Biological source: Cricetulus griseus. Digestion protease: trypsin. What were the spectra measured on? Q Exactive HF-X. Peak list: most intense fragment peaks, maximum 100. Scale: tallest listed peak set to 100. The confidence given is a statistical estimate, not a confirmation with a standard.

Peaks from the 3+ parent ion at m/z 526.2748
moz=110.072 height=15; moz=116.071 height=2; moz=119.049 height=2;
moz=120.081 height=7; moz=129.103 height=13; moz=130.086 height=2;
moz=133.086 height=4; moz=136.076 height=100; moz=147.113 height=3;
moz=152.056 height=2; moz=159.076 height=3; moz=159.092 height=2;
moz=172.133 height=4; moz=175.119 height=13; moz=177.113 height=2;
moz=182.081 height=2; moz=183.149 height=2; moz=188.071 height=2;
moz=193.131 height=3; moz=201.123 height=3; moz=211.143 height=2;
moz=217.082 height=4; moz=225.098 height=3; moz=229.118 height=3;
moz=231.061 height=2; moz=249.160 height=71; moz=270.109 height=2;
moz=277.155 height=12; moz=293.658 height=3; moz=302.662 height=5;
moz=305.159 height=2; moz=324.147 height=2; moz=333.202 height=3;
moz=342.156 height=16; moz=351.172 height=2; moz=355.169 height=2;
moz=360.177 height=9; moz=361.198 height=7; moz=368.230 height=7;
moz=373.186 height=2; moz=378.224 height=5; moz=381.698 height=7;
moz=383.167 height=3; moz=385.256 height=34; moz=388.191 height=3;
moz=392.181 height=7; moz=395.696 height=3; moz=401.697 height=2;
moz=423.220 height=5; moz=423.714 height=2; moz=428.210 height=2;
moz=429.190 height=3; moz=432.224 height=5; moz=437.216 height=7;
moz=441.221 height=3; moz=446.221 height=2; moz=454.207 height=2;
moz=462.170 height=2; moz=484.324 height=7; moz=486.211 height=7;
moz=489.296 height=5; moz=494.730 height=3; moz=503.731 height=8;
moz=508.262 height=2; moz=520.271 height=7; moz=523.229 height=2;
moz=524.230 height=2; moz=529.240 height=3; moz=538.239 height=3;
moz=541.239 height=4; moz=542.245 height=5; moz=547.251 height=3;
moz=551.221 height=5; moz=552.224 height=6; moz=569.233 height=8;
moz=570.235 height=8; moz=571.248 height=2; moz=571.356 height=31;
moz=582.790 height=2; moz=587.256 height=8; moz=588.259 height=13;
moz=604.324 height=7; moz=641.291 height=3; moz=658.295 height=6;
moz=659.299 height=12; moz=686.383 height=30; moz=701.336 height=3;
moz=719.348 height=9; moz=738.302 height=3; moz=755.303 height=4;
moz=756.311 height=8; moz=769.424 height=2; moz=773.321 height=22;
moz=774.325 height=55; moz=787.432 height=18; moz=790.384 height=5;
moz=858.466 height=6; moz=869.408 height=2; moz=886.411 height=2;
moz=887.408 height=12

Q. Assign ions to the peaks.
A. {"175.119": "y1 +R", "385.256": "y3 +PL", "193.131": "y3^2", "484.324": "y4 +V", "571.356": "y5 +S", "686.383": "y6 +D", "787.432": "y7 +T", "858.466": "y8 +A", "361.198": "b3 +RGF", "489.296": "b4 +K", "604.324": "b5 +D", "302.662": "b5^2", "719.348": "b6 +N(deam)", "360.177": "b6^2", "790.384": "b7 +A", "395.696": "b7^2", "446.221": "b8^2 +T", "503.731": "b9^2 +D", "547.251": "b10^2 +S", "368.230": "y3-NH3", "769.424": "y7-H2O", "293.658": "b5-H2O^2", "701.336": "b6-H2O", "351.172": "b6-H2O^2", "437.216": "b8-H2O^2", "494.730": "b9-H2O^2", "538.239": "b10-H2O^2", "333.202": "a3", "520.271": "prec-H2O^3", "120.081": "imm. F"}

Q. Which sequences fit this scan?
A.
1) RGFKDN(deam)ATDSVPLR - 99%

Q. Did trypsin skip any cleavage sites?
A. Number missed: 2, directly after R1 and K4.

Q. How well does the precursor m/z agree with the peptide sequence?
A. m/z calculated: 526.2741. Resulting error: +1.3 ppm.